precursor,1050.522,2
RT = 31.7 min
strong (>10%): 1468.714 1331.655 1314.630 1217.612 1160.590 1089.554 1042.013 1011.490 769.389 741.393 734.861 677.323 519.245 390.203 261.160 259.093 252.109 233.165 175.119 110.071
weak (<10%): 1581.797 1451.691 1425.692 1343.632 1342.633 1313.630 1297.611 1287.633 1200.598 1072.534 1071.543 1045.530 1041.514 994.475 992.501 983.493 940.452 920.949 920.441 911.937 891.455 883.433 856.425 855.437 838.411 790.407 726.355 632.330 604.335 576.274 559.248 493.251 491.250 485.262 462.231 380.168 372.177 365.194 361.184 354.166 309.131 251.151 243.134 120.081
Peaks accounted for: 175.119 [y1 +R] | 361.184 [y3 +GE] | 462.231 [y4 +T] | 576.274 [y5 +N] | 677.323 [y6 +T] | 790.407 [y7 +I] | 891.455 [y8 +T] | 992.501 [y9 +T] | 1089.554 [y10 +P] | 1160.590 [y11 +A] | 1217.612 [y12 +G] | 1331.655 [y13 +N] | 1468.714 [y14 +H] | 734.861 [y14 2+] | 1581.797 [y15 +L] | 920.441 [y17 2+ +EE] | 261.160 [b2 +FI] | 390.203 [b3 +E] | 519.245 [b4 +E] | 632.330 [b5 +L] | 769.389 [b6 +H] | 883.433 [b7 +N] | 940.452 [b8 +G] | 1011.490 [b9 +A] | 559.248 [y5-NH3] | 1071.543 [y10-H2O] | 1072.534 [y10-NH3] | 1200.598 [y12-NH3] | 1314.630 [y13-NH3] | 1451.691 [y14-NH3] | 726.355 [y14-NH3 2+] | 911.937 [y17-NH3 2+] | 233.165 [a2] | 491.250 [a4] | 604.335 [a5] | 741.393 [a6] | 855.437 [a7] | 983.493 [a9] | 1041.514 [prec-H2O 2+] | 1042.013 [prec-NH3 2+] | 243.134 [int IE] | 251.151 [int LH] | 252.109 [int HN] | 259.093 [int EE] | 309.131 [int HNG] | 354.166 [int IEE-H2O] | 365.194 [int LHN] | 372.177 [int IEE] | 380.168 [int HNGA] | 485.262 [int IEEL] | 110.071 [imm. H] | 120.081 [imm. F] | 920.949 [y17 2+ 13C]
Candidates: {"FIEELHNGAPTTITNTGER": "confident"}
Modified residues: none | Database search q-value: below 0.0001 | Protein: Uncharacterized protein (CUB97_09345, A0A2M8MB78) | Protein positions: 504-522 | Taxon: Prevotella intermedia | Residues the ladder does not order: F1-I2, G17-E18

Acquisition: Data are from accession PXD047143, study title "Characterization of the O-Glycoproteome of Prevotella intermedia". Biological source: Prevotella intermedia ATCC 25611 = DSM 20706. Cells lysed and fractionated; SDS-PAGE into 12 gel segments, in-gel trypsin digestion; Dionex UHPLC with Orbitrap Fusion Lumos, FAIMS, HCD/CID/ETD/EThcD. Sample conditions: strain: ATCC 25611. Digestion: trypsin. The data come from Orbitrap Fusion Lumos.